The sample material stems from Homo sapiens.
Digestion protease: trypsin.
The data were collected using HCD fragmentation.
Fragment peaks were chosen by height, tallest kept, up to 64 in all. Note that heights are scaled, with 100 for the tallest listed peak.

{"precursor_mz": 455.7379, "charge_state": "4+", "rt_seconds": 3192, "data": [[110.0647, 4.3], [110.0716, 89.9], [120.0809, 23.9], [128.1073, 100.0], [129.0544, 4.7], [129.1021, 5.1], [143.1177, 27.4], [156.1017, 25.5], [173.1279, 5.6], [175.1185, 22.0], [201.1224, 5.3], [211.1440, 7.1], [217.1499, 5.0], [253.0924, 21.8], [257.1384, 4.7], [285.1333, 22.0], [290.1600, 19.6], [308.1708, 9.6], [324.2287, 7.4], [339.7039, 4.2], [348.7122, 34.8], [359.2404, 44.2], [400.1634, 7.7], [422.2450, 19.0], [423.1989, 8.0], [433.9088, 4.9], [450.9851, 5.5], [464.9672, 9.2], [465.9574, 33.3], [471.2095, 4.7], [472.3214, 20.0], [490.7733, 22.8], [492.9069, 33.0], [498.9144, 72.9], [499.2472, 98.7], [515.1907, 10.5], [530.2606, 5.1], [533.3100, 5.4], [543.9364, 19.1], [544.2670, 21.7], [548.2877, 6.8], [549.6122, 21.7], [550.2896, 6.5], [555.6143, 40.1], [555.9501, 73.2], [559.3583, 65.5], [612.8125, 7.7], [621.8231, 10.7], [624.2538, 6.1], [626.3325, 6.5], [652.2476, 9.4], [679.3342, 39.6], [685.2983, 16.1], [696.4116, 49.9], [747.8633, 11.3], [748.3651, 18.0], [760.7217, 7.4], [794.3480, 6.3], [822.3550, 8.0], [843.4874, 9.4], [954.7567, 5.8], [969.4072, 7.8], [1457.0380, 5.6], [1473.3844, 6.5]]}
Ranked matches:
1. [Acetyl]-LGLHDFDHFHSLAIR | 99%
Modified residues: acetylation on the N-terminus | Share of listed intensity explained: 75% | Backbone bonds with an ion: 12 of 14 | Protein: RNA 5'-monophosphate methyltransferase (BCDIN3D, Q7Z5W3) | Residues: 213-227 | Observed mass: 1818.922 Da | Order taken from the database: G2-L3, A13-I14
Ion assignments:
  110.0716 H immonium
  120.0809 F immonium
  128.1073 a1
  156.1017 b1
  173.1279 SL-CO internal
  175.1185 y1
  201.1224 SL internal
  253.0924 HD internal
  257.1384 HF-CO internal
  285.1333 HF internal
  308.1708 GLH internal
  339.7039 y6-H2O²⁺
  348.7122 y6²⁺
  359.2404 y3
  400.1634 HDF internal
  422.2450 y7²⁺
  423.1989 GLHD internal
  472.3214 y4
  490.7733 y8²⁺
  498.9144 y12³⁺
  499.2472 y12³⁺ isotope
  515.1907 HDFD internal
  548.2877 y9²⁺
  555.6143 y14³⁺
  555.9501 y14³⁺ isotope
  559.3583 y5
  612.8125 y10-H2O²⁺
  621.8231 y10²⁺
  679.3342 y11²⁺
  696.4116 y6
  747.8633 y12²⁺
  748.3651 y12²⁺ isotope
  843.4874 y7